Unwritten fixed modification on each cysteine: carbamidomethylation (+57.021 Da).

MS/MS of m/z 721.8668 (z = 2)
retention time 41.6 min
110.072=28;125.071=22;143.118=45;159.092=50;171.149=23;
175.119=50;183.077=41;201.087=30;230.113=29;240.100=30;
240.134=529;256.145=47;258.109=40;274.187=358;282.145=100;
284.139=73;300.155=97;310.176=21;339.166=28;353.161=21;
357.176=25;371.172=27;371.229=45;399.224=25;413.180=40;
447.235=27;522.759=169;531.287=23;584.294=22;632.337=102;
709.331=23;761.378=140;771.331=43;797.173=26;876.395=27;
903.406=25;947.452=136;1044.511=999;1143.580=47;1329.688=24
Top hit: (+42.01)-ASVVPWETAADVR - 0.99
Modifications: acetylation on the N-terminus
Molecular formula: C64H99N17O21
Monoisotopic mass: 1441.7201 Da
Matched intensity: 73%
Bond coverage: 10 of 12
From protein: Phosphoethanolamine/phosphocholine phosphatase (PHOSPHO1, Q8TCT1)
Protein positions: 245-257
Measured neutral mass: 1441.719 Da
Peak assignments: 159.09 [imm(W)] | 175.12 [y1] | 183.08 [b2-H2O] | 201.09 [b2] | 256.15 [int(PW-CO)] | 258.11 [int(AAD)] | 274.19 [y2] | 282.15 [b3-H2O] | 284.14 [int(PW)] | 300.16 [b3] | 357.18 [int(AADV)] | 371.23 [a4] | 399.22 [b4] | 413.18 [int(PWE)] | 522.76 [y9++] | 531.29 [y5] | 632.34 [y6] | 761.38 [y7] | 947.45 [y8] | 1044.51 [y9] | 1143.58 [y10] | 1329.69 [y12]

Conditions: The analysed material came from Homo sapiens. The digest was prepared with trypsin. The peptide ions were fragmented by HCD.